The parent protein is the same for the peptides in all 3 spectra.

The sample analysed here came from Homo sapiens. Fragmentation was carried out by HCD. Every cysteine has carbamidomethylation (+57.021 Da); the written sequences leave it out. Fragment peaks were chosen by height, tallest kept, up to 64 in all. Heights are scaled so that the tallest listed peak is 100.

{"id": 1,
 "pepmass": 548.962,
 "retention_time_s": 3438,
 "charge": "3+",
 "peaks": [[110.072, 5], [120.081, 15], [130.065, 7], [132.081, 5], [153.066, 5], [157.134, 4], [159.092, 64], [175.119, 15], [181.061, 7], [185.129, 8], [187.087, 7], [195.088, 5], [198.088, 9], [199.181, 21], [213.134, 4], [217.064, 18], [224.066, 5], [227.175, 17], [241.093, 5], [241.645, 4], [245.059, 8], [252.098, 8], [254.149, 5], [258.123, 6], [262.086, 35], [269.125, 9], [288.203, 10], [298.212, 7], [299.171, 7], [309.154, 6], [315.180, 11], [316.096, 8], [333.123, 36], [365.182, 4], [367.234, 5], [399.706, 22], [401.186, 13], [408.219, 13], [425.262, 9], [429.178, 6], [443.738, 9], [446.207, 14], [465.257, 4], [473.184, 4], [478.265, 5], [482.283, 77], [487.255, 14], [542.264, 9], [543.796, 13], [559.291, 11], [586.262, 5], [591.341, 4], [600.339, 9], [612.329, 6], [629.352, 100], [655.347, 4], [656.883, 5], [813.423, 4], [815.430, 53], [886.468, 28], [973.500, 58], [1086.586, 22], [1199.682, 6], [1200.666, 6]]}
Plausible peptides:
- M(ox)NALLLSAWFGHLR [0.99]
Peak identities: y1+ = 175.119, y2+ = 288.203, y3+ = 425.262, y3++ = 213.134, y4+ = 482.283, y4++ = 241.645, y5+ = 629.352, y5++ = 315.180, y6+ = 815.430, y6++ = 408.219, y7+ = 886.468, y7++ = 443.738, y8+ = 973.500, y8++ = 487.255, y9+ = 1086.586, y9++ = 543.796, y10++ = 600.339, y11++ = 656.883, b2+ = 262.086, b3+ = 333.123, b4+ = 446.207, b5+ = 559.291, y4-NH3+ = 465.257, y5-NH3+ = 612.329, y6-NH3++ = 399.706, b2-CH4SO+ = 198.088, b2-NH3+ = 245.059, b3-CH4SO+ = 269.125, b3-NH3+ = 316.096, b4-NH3+ = 429.178, b5-NH3+ = 542.264, b6-NH3+ = 655.347, b8-NH3+ = 813.423, AL-CO internal = 157.134, AL internal = 185.129, GH internal = 195.088, LL-CO internal = 199.181, LL internal = 227.175, AW internal = 258.123, ALL internal = 298.212, NAL internal = 299.171, imm. H = 110.072, imm. F = 120.081, imm. W = 159.092

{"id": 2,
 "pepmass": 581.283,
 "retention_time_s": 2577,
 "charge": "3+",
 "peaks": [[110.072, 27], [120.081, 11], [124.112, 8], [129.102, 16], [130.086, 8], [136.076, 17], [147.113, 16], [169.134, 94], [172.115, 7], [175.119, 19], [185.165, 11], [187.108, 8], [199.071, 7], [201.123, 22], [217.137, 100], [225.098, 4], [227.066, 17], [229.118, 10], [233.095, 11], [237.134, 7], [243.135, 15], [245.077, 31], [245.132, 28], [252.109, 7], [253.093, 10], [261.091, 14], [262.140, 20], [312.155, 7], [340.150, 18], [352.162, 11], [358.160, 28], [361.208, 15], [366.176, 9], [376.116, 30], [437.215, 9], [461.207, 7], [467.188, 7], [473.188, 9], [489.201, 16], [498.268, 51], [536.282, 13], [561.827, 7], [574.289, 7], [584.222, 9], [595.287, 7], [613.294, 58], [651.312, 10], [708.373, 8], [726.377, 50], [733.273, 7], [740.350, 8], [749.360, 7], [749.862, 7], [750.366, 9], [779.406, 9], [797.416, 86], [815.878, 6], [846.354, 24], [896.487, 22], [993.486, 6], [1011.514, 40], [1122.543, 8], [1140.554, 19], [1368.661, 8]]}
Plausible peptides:
- IMEDLEDVALDHVDK [0.99]
Peak identities: y1+ = 147.113, y2+ = 262.140, y3+ = 361.208, y4+ = 498.268, y5+ = 613.294, y6+ = 726.377, y7+ = 797.416, y8+ = 896.487, y9+ = 1011.514, y10+ = 1140.554, y12+ = 1368.661, y13++ = 749.360, b2+ = 245.132, b4+ = 489.201, b7+ = 846.354, y1-H2O+ = 129.102, y1-NH3+ = 130.086, y5-H2O+ = 595.287, y6-H2O+ = 708.373, y7-H2O+ = 779.406, y10-H2O+ = 1122.543, y13-H2O++ = 740.350, a2+ = 217.137, a4+ = 461.207, DL-CO internal = 201.123, DH-CO internal = 225.098, ED-H2O internal = 227.066, DL internal = 229.118, ME-CO internal = 233.095, HV internal = 237.134, LE internal = 243.135, ED internal = 245.077, DH internal = 253.093, ME internal = 261.091, EDL-H2O internal = 340.150, DHV internal = 352.162, EDL internal = 358.160, LDH internal = 366.176, MED internal = 376.116, ALDH internal = 437.215, DHVD internal = 467.188, DLED internal = 473.188, imm. H = 110.072, y13++ 13C = 749.862, y13++ 13C2 = 750.366

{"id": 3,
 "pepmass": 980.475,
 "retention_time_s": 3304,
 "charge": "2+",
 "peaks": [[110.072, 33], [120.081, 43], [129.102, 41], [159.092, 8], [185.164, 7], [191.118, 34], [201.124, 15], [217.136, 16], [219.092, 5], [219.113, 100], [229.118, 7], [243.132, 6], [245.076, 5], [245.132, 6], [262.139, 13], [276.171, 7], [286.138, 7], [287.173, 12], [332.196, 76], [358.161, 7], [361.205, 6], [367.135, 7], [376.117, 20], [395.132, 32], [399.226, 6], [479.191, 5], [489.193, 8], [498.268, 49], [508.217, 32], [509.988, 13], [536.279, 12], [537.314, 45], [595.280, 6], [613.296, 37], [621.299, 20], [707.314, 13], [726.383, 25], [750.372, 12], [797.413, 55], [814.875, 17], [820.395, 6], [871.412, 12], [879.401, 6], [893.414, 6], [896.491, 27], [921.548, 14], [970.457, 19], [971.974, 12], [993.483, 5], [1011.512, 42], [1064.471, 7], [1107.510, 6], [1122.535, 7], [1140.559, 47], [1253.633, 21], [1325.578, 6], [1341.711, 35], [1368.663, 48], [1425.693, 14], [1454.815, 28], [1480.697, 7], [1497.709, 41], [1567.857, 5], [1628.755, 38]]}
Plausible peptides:
- AFIMEDLEDVALDHVDK [0.99]
Peak identities: y2+ = 262.139, y3+ = 361.205, y4+ = 498.268, y5+ = 613.296, y6+ = 726.383, y7+ = 797.413, y8+ = 896.491, y9+ = 1011.512, y10+ = 1140.559, y11+ = 1253.633, y12+ = 1368.663, y13+ = 1497.709, y14+ = 1628.755, y14++ = 814.875, y15++ = 871.412, b2+ = 219.113, b3+ = 332.196, b6+ = 707.314, b7+ = 820.395, b9+ = 1064.471, y1-H2O+ = 129.102, y5-H2O+ = 595.280, y9-H2O+ = 993.483, y10-H2O+ = 1122.535, y13-NH3+ = 1480.697, a2+ = 191.118, precursor-NH3++ = 971.974, DL-CO internal = 201.124, IM-CO internal = 217.136, DL internal = 229.118, LE internal = 243.132, ED internal = 245.076, IM internal = 245.132, DVA internal = 286.138, EDL internal = 358.161, MED internal = 376.117, DVAL internal = 399.226, imm. H = 110.072, imm. F = 120.081

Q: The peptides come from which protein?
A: Ankyrin repeat and death domain-containing protein 1A (ANKDD1A, Q495B1).

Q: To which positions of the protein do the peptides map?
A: MNALLLSAWFGHLR (92-105), AFIMEDLEDVALDHVDK (141-157), IMEDLEDVALDHVDK (143-157).

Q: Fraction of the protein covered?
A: 31 of 522 residues; coverage 6%.